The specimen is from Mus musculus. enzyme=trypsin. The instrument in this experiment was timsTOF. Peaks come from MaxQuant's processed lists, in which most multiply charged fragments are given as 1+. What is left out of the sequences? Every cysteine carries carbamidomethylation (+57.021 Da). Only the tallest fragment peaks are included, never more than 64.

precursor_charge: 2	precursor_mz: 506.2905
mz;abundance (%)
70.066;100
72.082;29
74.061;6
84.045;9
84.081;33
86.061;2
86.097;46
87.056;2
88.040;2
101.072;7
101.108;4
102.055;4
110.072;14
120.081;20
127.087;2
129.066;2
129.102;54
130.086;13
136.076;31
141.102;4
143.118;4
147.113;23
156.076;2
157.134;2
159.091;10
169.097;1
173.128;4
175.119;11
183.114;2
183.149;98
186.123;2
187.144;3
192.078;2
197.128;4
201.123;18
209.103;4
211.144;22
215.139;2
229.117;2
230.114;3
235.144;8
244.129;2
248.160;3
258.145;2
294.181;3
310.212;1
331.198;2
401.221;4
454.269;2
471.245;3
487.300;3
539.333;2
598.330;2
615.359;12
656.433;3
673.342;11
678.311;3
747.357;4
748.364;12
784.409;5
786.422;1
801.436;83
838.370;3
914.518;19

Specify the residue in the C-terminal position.
It is lysine (K).

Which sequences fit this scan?
#1 PIWQRPSK | 0.99

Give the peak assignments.
imm. P = 70.066, imm. Q-NH3 = 84.045, imm. K-NH3 = 84.081, imm. L/I = 86.097, imm. Q = 101.072, imm. K = 101.108, y1-H2O = 129.102, y1-NH3 = 130.086, y1 = 147.113, imm. W = 159.091, a2 = 183.149, b2 = 211.144, y4-H2O^2 = 235.144, y3 = 331.198, y6^2 = 401.221, internal-WQR = 471.245, y4 = 487.300, y5-NH3 = 598.330, y5 = 615.359, y6-NH3 = 784.409, y6 = 801.436, y7 = 914.518

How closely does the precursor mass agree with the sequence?
Against the calculated m/z of 506.2904, the error is +0.3 ppm.

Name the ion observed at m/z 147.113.
The identity of the m/z 147.113 peak is y1: the last residue (K), charge 1+.

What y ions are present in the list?
y1, y3, y4, y5, y6 and y7.

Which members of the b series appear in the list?
b2.